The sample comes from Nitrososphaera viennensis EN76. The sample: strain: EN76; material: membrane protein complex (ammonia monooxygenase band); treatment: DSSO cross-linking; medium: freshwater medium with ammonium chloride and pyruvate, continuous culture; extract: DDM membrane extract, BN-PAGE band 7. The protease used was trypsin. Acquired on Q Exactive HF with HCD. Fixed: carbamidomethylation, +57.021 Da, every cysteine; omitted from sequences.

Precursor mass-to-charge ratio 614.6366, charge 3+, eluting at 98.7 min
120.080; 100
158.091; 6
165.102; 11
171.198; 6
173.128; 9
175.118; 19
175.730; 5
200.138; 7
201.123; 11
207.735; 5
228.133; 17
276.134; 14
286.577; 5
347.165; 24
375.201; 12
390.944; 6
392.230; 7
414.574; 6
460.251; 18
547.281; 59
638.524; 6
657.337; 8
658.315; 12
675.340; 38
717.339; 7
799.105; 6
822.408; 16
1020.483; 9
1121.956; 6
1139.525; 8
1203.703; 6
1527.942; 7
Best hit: LNFQSLTDTFQSLGDR, 0.99
Modifications: none
Calculated monoisotopic mass: 1840.8955 Da
Mass error: -4.1 ppm
Matched intensity: 78%
Cleavages seen: 9 of 15
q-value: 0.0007
Protein: Uncharacterized protein (NVIE_017060, A0A060HHA4)
Protein positions: 112-127
Taxon: Nitrososphaera viennensis
Residues whose order the peaks leave open: L1-N2, Q4-L6, T7-T9, G14-D15
Marked peaks: immonium F = 120.080, y1-NH3 = 158.091, internal-SL-CO = 173.128, y1 = 175.118, a2 = 200.138, internal-SL = 201.123, b2 = 228.133, internal-FQ = 276.134, y3 = 347.165, b3 = 375.201, y4 = 460.251, y5 = 547.281, y6-NH3 = 658.315, y6 = 675.340, y7 = 822.408, y10 = 1139.525